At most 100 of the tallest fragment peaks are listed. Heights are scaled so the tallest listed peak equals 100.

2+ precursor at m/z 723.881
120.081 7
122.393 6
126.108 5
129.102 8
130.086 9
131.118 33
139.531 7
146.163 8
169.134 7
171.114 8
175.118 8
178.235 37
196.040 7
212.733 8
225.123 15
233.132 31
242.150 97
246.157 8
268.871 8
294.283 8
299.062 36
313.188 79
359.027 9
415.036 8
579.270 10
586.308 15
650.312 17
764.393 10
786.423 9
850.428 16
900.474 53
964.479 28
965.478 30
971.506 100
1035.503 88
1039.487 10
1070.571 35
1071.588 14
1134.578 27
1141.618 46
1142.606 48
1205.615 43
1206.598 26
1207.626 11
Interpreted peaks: 175.12: y1 +R; 246.16: y2 +A; 579.27: y4 +WM[+15.9949]; 650.31: y5 +A; 850.43: y7 +SI; 964.48: y8 +N; 1035.50: y9 +A; 1134.58: y10 +V; 1205.62: y11 +A; 242.15: b2 +LQ; 313.19: b3 +A; 586.31: y5-64; 900.47: y8-64; 971.51: y9-64; 1141.62: y11-64; 225.12: b2-17; 965.48: y8 13C
First choice: LQAVANSIAWM[+15.9949]AR
P(correct): 0.99
Chemical formula: C63H103N19O18S | Share of listed intensity explained: 62% | Residues the ladder does not order: L1-Q2, S7-I8, W10-M11

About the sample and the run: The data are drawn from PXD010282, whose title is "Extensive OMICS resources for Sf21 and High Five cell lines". Species listed for the study: Spodoptera frugiperda and Trichoplusia ni. Sample conditions: strain: High Five; material: cells; extract: tryptic peptides, high pH reversed-phase prefractionated; method: MaxQuant Andromeda peak list, HCD FTMS. For digestion, trypsin was used. Processing: isotope clusters collapsed and converted to charge 1; other peaks left as measured.